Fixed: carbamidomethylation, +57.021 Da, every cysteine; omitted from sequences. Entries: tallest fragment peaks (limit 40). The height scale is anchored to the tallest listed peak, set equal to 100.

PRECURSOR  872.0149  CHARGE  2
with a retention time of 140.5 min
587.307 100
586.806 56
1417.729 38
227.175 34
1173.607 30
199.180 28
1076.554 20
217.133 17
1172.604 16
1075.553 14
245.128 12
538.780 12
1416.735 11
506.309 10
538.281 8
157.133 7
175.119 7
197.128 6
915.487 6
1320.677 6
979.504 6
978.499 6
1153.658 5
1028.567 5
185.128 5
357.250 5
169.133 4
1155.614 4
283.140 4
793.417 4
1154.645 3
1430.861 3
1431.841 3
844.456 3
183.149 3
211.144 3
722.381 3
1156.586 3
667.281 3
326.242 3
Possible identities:
1. AIQPVLNQIVFYPLK | 60%
Fragment annotation:
587.307 100 = n/a
586.806 56 = n/a
1417.729 38 = n/a
227.175 34 = n/a
1173.607 30 = n/a
199.180 28 = n/a
1076.554 20 = n/a
217.133 17 = n/a
1172.604 16 = n/a
1075.553 14 = n/a
245.128 12 = n/a
538.780 12 = n/a
1416.735 11 = n/a
506.309 10 = n/a
538.281 8 = n/a
157.133 7 = a2
175.119 7 = n/a
197.128 6 = n/a
915.487 6 = n/a
1320.677 6 = n/a
979.504 6 = n/a
978.499 6 = n/a
1153.658 5 = n/a
1028.567 5 = n/a
185.128 5 = b2
357.250 5 = y3
169.133 4 = n/a
1155.614 4 = n/a
283.140 4 = n/a
793.417 4 = n/a
1154.645 3 = n/a
1430.861 3 = y12
1431.841 3 = n/a
844.456 3 = n/a
183.149 3 = n/a
211.144 3 = n/a
722.381 3 = n/a
1156.586 3 = n/a
667.281 3 = n/a
326.242 3 = n/a
Another precursor seems to contribute: LIVPFPPGQATDIFAR [z=2] - y1 (175.119), b2 (227.175), b3 (326.242), y4 (506.309), y6 (722.381), y7 (793.417), y9 (978.499), y10 (1075.553), y11 (1172.604), y13 (1416.735)

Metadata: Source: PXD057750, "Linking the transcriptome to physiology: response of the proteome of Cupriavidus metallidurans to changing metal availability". Derived from Cupriavidus metallidurans CH34. The sample: medium: Tris-buffered mineral salt medium with sodium gluconate. Peptides were generated by digestion with trypsin. Run on Orbitrap Exploris 480, fragmented with HCD.